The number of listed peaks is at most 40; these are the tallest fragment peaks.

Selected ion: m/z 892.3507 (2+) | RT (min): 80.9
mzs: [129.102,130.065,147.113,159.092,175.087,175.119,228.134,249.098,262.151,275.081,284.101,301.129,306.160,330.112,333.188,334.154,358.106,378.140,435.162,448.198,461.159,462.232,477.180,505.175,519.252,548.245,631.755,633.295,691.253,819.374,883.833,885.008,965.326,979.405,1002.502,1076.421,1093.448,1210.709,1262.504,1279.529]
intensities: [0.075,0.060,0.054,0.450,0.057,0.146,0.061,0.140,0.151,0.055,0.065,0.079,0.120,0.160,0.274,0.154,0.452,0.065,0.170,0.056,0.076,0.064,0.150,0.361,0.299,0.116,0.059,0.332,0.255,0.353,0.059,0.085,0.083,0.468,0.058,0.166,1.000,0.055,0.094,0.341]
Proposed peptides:
1. C(+39.99)DVFWNC(+57.02)WNGEASR (70%)
2. anything else (30%)
Precursor neutral mass: 1782.687 Da
Matched peaks: 159.092 = imm. W, 175.119 = y1, 262.151 = y2, 275.081 = NC(+57.02) internal, 301.129 = WN internal, 306.160 = FW-CO internal, 330.112 = a3, 333.188 = y3, 334.154 = FW internal, 358.106 = b3, 448.198 = FWN internal, 461.159 = WNC(+57.02) internal, 462.232 = y4, 477.180 = a4, 505.175 = b4, 519.252 = y5, 631.755 = y10-NH3++, 633.295 = y6, 691.253 = b5, 819.374 = y7, 883.833 = p-NH3++, 965.326 = b7, 979.405 = y8, 1076.421 = y9-NH3, 1093.448 = y9, 1262.504 = y10-NH3, 1279.529 = y10

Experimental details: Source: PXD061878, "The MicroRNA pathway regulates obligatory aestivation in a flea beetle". The sample under study is from Psylliodes chrysocephalus. Proteolysis: trypsin. Mass spectrometer: Q Exactive. Fragmentation method: HCD.